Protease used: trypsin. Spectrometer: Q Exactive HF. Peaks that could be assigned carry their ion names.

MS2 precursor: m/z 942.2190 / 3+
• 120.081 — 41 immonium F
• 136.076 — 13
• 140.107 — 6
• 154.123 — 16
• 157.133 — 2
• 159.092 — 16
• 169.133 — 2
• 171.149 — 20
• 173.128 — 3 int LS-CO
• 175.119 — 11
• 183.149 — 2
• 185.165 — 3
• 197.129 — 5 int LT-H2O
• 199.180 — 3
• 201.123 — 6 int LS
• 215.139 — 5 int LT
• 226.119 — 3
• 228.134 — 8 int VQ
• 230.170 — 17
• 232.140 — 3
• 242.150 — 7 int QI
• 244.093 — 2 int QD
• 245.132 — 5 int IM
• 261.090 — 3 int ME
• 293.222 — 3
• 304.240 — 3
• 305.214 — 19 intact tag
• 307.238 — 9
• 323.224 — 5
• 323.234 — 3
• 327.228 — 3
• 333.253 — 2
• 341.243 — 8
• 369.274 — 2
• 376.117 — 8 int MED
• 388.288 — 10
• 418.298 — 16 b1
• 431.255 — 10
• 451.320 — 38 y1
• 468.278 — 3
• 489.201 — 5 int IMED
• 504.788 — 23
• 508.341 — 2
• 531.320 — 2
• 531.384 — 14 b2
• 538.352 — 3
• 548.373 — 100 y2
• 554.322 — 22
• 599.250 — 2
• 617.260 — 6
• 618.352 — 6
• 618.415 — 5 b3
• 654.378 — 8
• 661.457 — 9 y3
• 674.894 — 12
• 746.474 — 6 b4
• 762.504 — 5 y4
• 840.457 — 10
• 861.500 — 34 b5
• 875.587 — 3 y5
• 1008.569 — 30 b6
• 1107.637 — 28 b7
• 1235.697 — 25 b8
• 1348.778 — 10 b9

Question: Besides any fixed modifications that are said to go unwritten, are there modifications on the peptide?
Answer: Yes, report a TMTpro tag on the N-terminus and a TMTpro tag on K19.

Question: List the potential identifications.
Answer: [TMTpro]-LLSQDFVQIMEDIILTLPK[TMTpro] (99%)